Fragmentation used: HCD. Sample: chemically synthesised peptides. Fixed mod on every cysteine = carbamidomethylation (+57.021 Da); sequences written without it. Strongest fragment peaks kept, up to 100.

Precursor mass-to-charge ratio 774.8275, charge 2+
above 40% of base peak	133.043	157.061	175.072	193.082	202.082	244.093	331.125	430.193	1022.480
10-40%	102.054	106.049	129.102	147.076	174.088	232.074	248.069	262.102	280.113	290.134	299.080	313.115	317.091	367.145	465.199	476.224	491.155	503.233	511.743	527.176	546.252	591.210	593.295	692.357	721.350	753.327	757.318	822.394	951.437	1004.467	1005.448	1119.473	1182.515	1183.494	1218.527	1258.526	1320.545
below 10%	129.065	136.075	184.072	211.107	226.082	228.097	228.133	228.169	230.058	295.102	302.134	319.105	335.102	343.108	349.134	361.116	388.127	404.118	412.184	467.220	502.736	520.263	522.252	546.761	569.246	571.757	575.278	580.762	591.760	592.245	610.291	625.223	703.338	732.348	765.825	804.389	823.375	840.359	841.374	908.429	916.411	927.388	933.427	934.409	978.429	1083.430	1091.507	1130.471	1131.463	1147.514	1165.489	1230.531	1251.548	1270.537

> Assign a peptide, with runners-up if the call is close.
1. NSEVKYTEACSSSS, near certain, 99%

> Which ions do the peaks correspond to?
102.054 E immonium, 106.049 y1, 133.043 C(cam) immonium, 136.075 Y immonium, 174.088 a2, 175.072 y2-18, 184.072 b2-18, 193.082 y2, 202.082 b2, 228.169 VK internal, 230.058 CS-18 internal, 232.074 AC internal, 248.069 CS internal, 262.102 y3-18, 280.113 y3, 302.134 TEA internal, 313.115 b3-18, 317.091 CSS-18 internal, 319.105 ACS internal, 331.125 b3, 335.102 CSS internal, 343.108 EAC-18 internal, 349.134 y4-18, 361.116 EAC internal, 367.145 y4, 412.184 b4-18, 430.193 b4, 465.199 YTEA internal, 467.220 b8-18(2+), 476.224 b8(2+), 502.736 b9-18(2+), 503.233 b9-17(2+), 511.743 b9(2+), 522.252 KYTE internal, 527.176 y5, 591.760 b10(2+), 703.338 b6-18, 721.350 b6, 765.825 parent-18(2+), 804.389 b7-18, 822.394 b7, 933.427 b8-18, 934.409 b8-17, 951.437 b8, 1004.467 b9-18, 1005.448 b9-17, 1022.480 b9, 1119.473 y10, 1165.489 b10-17, 1182.515 b10, 1218.527 y11

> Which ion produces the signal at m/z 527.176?
The identity of the m/z 527.176 peak is y5: the last 5 residues (CSSSS), charge 1+.

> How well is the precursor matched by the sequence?
The theoretical m/z is 774.8278, which gives an error of -0.3 ppm.

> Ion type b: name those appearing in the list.
b2, b3, b4, b6, b7, b8, b9 and b10.